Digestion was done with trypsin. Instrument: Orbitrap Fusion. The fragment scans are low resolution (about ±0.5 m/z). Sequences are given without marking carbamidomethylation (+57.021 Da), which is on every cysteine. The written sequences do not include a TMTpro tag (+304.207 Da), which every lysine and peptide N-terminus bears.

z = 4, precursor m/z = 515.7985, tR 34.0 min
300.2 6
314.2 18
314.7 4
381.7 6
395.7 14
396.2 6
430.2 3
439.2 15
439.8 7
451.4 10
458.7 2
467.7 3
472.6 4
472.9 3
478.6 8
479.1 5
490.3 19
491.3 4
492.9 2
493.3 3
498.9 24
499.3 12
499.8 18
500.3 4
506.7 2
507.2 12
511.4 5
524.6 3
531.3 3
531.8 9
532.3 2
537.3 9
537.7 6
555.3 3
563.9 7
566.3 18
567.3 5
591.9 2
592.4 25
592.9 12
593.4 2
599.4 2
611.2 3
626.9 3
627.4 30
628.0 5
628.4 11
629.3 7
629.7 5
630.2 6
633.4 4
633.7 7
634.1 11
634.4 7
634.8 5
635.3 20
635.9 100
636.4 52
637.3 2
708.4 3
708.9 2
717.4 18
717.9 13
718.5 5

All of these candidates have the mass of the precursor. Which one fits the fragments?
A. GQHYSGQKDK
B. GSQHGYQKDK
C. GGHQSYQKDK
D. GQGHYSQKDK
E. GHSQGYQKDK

Choice A, GQHYSGQKDK. Matching b and y ions: 18 for A, 11 for B, 10 for C, 11 for D and 11 for E.

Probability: 99%
Marked peaks: b3^2 at 314.2 | b4^2 or y5^3 at 395.7 | b5^2 at 439.2 | y1 at 451.4 | b2 at 490.3 | b2+i at 491.3 | b7^2 at 531.8 | y2 at 566.3 | y2+i at 567.3 | y5^2 at 592.4 | a3 at 599.4 | b3 at 627.4 | y6^2 at 635.9 | y7^2 at 717.4